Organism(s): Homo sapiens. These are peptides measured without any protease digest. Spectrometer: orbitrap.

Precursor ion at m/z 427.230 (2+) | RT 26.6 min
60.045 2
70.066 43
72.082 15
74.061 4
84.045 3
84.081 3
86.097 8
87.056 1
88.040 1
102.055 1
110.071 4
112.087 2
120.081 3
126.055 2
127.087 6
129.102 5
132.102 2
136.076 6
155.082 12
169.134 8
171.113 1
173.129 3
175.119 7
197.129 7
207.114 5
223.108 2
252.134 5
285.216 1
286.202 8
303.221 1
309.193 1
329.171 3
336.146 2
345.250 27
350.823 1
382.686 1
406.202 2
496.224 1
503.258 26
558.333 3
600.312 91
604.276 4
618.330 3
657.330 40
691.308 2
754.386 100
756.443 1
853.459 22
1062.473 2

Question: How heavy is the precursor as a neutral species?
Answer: Neutral mass = 2 × (m/z − 1.00728) = 852.445 Da.

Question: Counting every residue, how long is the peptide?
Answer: Number of residues: 9.

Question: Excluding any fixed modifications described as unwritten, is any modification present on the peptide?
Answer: No, nothing to report.

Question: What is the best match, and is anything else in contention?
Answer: VPGPPGSSR
How sure: 99%

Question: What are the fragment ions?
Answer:
mz,ion
60.05,imm S
70.07,imm P
72.08,imm V
112.09,imm R-NH3
127.09,int. PG-CO
155.08,int. PG
169.13,a2
175.12,y1
197.13,b2
252.13,y5(2+)
329.17,y7(2+)
406.20,y4
503.26,y5
600.31,y6
657.33,y7
754.39,y8
853.46,precursor

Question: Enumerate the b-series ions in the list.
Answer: b2.

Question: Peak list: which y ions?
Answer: y1, y4, y5, y6, y7 and y8.

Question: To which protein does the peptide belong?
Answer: Peptidyl-prolyl cis-trans isomerase FKBP8 (FKBP8, Q14318), residues 108 to 116.